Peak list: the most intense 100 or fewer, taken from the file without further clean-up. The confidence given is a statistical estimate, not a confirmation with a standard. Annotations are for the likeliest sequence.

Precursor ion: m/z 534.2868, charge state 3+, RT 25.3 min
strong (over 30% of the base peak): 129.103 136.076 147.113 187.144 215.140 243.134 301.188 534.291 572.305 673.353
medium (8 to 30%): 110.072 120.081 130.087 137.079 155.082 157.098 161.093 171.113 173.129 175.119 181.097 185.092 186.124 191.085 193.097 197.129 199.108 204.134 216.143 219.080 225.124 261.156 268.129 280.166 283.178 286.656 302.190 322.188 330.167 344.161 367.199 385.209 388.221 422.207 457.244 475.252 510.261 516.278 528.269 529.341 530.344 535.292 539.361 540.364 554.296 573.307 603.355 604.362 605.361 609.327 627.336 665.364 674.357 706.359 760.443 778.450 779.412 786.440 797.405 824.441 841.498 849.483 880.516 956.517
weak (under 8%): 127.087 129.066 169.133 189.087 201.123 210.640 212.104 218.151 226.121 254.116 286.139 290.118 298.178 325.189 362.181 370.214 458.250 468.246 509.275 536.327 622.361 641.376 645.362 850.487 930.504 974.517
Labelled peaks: 147.113 (y1), 204.134 (y2), 301.188 (y3), 388.221 (y4), 475.252 (y5), 572.305 (y6), 286.656 (y6(2+)), 673.353 (y7), 786.440 (y8), 974.517 (y10), 243.134 (b2), 330.167 (b3), 528.269 (b5), 627.336 (b6), 129.103 (y1-H2O), 130.087 (y1-NH3), 186.124 (y2-H2O), 283.178 (y3-H2O), 370.214 (y4-H2O), 457.244 (y5-H2O), 554.296 (y6-H2O), 385.209 (y8-NH3(2+)), 225.124 (b2-H2O), 510.261 (b5-H2O), 609.327 (b6-H2O), 797.405 (b8-H2O), 215.140 (a2), 534.291 (parent(3+)), 268.129 (SPT-H2O internal), 280.166 (PTV-H2O internal), 286.139 (SPT internal), 298.178 (PTV internal), 216.143 (a2 13C), 302.190 (y3 13C), 573.307 (y6 13C), 674.357 (y7 13C)
Peptide candidates:
#1 LESPTVSTLTPSSPGK [0.99]
Monoisotopic mass: 1599.8356 Da
Precursor error: +1.9 ppm
Explained intensity: 52%
Backbone bonds with an ion: 12 of 15
From protein: Pyrroline-5-carboxylate reductase 2 (PYCR2, Q96C36)
Taxon: Homo sapiens
Observed mass: 1599.839 Da

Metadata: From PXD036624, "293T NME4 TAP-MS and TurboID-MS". The biological material was derived from Homo sapiens. Sample conditions: strain: HEK293T; material: cells; treatment: bait: NME4. The proteins had been digested by trypsin. Instrument: Q Exactive HF; fragmentation: HCD.